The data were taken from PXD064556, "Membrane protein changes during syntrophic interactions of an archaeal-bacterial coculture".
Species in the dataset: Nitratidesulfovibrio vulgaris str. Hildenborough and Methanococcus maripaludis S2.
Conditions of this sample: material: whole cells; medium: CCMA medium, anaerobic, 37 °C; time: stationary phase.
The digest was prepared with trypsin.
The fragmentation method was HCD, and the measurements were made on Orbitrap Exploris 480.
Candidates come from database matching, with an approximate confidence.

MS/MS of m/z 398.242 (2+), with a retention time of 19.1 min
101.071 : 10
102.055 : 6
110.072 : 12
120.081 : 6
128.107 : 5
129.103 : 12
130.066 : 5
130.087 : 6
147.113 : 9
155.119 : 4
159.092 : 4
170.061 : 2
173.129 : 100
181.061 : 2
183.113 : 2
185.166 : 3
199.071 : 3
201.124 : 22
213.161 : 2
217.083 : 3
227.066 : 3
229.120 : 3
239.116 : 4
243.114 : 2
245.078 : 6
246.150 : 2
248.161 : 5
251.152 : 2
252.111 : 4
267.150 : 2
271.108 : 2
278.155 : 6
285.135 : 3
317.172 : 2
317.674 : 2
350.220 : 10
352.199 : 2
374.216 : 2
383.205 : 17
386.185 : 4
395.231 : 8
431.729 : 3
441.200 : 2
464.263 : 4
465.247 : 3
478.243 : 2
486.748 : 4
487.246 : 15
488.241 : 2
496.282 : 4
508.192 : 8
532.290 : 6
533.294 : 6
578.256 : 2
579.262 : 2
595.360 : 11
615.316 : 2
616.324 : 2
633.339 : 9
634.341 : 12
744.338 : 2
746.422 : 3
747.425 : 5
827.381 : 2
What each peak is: 110.07 (Imm-H), 173.13 (a2), 183.11 (b2-H2O), 185.17 (internal-VI-CO), 201.12 (b2), 213.16 (internal-VI), 229.12 (y2-NH3), 251.15 (internal-IH), 252.11 (internal-HN), 350.22 (internal-VIH), 383.21 (y3), 464.26 (internal-VIHN), 496.28 (y4), 595.36 (y5)
Leading candidate: TVVIHNI (0.75); alternatively other (0.25)
Measured neutral mass: 794.469 Da
Likely interfering peptide: TVEDITHFTK, 3+, precursor 397.54. Ions: 147.11 (y1), 248.16 (y2), 395.23 (y3), 532.29 (y4), 633.34 (y5), 746.42 (y6)